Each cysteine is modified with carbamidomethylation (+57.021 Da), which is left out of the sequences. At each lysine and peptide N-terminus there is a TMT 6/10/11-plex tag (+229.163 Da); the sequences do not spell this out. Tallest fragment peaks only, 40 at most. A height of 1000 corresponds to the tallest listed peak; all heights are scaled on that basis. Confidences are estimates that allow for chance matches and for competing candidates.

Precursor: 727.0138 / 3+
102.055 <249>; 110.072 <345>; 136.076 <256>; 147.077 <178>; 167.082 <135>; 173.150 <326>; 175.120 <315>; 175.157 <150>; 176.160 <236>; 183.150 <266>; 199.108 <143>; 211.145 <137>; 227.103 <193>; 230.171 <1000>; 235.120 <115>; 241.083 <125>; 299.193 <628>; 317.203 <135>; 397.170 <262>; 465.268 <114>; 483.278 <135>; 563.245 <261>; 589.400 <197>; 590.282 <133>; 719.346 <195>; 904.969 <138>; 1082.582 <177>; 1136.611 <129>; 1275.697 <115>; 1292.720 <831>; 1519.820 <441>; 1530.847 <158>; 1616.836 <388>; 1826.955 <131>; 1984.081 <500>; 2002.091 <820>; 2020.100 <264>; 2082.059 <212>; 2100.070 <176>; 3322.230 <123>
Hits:
#1 S(ph)PS(ph)PEPIYNSEGKR (probable, 90%)
PTMs: phosphorylation on S1 and phosphorylation on S3 | Chemical formula: C83[13C]8H147N21[15N]2O34P2 | Calculated mass: 2178.0165 Da | Matched intensity: 34% | Backbone bonds with an ion: 5 of 13 | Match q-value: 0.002 | Organism: Homo sapiens | Neutral mass: 2178.020 Da | Residues the ladder does not order: P2-E5, P6-I7, Y8-E11, G12-K13
Annotation: {"y1 +R": 175.12, "y3 +GK": 589.40, "y7": 1082.58, "y9 +PI": 1292.72, "b1 +S(ph)": 397.17, "y9-NH3": 1275.70, "b3-H3PO4": 563.25, "E immonium": 102.06, "Y immonium": 136.08, "tag ion": 230.17}

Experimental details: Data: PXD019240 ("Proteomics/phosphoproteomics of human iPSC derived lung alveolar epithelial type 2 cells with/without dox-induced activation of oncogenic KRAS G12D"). Species: Homo sapiens. Sample details: strain: iPSC line with NKX2-1 GFP and SFTPC tdTomato reporters; material: iPSC-derived alveolar epithelial type 2 cells; genotype: doxycycline-inducible KRAS G12D in AAVS1; extract: phosphopeptide enrichment; tmt mix: doxycycline vs vehicle. Digestion was done with trypsin. Source instrument: Q Exactive HF-X. The peak lists were processed by MaxQuant, which moves fragments of known charge to their 1+ m/z.